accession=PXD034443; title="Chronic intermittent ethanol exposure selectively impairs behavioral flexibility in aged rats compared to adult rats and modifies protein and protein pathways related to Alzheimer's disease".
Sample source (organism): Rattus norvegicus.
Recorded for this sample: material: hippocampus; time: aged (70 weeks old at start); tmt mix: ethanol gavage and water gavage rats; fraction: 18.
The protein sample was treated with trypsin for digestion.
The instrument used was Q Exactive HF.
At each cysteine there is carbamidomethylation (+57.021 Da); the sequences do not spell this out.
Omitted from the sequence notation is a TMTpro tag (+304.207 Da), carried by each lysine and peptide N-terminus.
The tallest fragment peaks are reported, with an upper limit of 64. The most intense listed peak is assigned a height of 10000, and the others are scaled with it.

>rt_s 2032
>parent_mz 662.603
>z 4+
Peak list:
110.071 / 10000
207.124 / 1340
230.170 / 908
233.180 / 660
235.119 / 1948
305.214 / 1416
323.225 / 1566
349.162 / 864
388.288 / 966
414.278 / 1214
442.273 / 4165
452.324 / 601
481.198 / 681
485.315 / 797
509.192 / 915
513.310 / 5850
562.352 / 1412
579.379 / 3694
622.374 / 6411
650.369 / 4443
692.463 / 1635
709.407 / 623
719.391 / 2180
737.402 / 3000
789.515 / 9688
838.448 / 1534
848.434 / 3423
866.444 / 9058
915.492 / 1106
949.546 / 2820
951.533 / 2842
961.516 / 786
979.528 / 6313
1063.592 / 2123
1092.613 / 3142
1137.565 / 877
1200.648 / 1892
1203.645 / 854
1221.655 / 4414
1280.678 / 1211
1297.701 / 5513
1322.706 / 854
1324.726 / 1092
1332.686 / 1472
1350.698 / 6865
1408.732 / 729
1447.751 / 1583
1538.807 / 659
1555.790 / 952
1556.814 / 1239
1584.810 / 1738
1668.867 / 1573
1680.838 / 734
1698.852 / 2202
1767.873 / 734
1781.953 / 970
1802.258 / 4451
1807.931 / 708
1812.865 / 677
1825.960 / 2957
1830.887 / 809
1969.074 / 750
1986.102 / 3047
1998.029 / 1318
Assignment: HAHSEILEEPHNCPLQK
Estimated probability: 99%
Mods: only the fixed ones; Explained intensity: 85%; Bond coverage: 15 of 16; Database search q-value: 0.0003; Source protein: CST complex subunit CTC1 (Ctc1, A0A8I6AE77); Protein positions: 528-544; Organism: Rattus norvegicus; Precursor neutral mass: 2646.383 Da; Order not shown by the fragments: Q16-K17
Peak assignments: 110.071 -> H immonium, 789.515 -> y4, 866.444 -> b5, 1350.698 -> b9, 622.374 -> a3, 979.528 -> b6, 513.310 -> b2, 1297.701 -> y8, 650.369 -> b3, 1221.655 -> b8, 442.273 -> b1, 579.379 -> y2, 848.434 -> b5-H2O, 1092.613 -> b7, 737.402 -> b4, 951.533 -> a6, 949.546 -> y5, 1698.852 -> b12, 719.391 -> b4-H2O, 1063.592 -> y6, 235.119 -> int. PH, 1200.648 -> y7, 1584.810 -> b11, 692.463 -> y3, 1447.751 -> b10, 1668.867 -> y11, 838.448 -> a5, 1332.686 -> b9-H2O, 305.214 -> whole tag, 562.352 -> y2-NH3, 207.124 -> int. PH-CO, 1998.029 -> y14, 1556.814 -> a11, 414.278 -> a1, 1280.678 -> y8-NH3, 1781.953 -> y12, 1555.790 -> y10, 509.192 -> int. PHNC, 349.162 -> int. PHN, 1203.645 -> b8-H2O, 1322.706 -> a9, 485.315 -> a2, 961.516 -> b6-H2O, 1680.838 -> b12-H2O, 1408.732 -> y9-H2O, 709.407 -> a4